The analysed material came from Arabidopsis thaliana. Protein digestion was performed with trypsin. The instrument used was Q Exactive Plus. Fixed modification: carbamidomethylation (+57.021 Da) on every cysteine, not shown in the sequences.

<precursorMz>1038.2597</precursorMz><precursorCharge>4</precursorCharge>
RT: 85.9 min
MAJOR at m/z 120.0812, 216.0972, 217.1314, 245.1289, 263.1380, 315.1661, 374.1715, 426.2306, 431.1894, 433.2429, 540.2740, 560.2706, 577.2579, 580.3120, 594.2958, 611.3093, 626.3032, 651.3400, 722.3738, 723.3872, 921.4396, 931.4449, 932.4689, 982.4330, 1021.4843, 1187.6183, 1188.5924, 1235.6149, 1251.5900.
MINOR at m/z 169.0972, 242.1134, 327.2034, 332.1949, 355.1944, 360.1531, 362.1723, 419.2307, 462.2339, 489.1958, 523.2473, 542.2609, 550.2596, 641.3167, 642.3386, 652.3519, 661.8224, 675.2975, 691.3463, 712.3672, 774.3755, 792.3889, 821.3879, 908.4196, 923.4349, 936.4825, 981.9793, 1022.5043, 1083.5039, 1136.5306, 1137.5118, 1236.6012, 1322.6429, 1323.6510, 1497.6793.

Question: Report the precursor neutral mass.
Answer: 4149.010 Da, the result of (m/z minus 1.00728) times 4.

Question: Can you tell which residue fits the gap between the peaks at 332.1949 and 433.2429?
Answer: The step is 101.0480; threonine (T) has residue mass 101.0477 and matches it.

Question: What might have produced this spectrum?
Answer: TNVFDPFSLDVFDPFEGFLTPSGLANAPAM[+15.9949]DVAAFTNAK (0.90)

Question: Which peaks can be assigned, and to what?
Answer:
b2 216.10
b3 315.17
y12 1251.59
y12 2+ 626.30
immonium F 120.08
y7 722.37
y19 2+ 931.44
PFE internal 374.17
b5 577.26
y6 651.34
PF-CO internal 217.13
y4 433.24
PFSLD internal 560.27
PF internal 245.13
y5 580.31
PSGLAN internal 540.27
b11 1235.61
PSGLA internal 426.23
PFEG internal 431.19
b9 1021.48
b10 1136.53
y9 936.48
b8 908.42
PSGL internal 355.19
b7 821.39
y13 2+ 661.82
b13 1497.68
y3 332.19
PSG internal 242.11
y20 2+ 981.98
b4 462.23
DPFE internal 489.20
VFD internal 362.17
PFEGFL internal 691.35
FDP internal 360.15
AP internal 169.10
y10 2+ 542.26
y13 iso1 1323.65
y11-NH3 1137.51
y10 1083.50
y13 1322.64
GFLT internal 419.23

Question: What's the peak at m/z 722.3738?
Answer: m/z 722.3738 corresponds to y7, i.e. the last 7 residues (AAFTNAK), charge 1+.

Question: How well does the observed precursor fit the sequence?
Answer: The m/z should be 1038.2502 in theory, so the error is +9.1 ppm.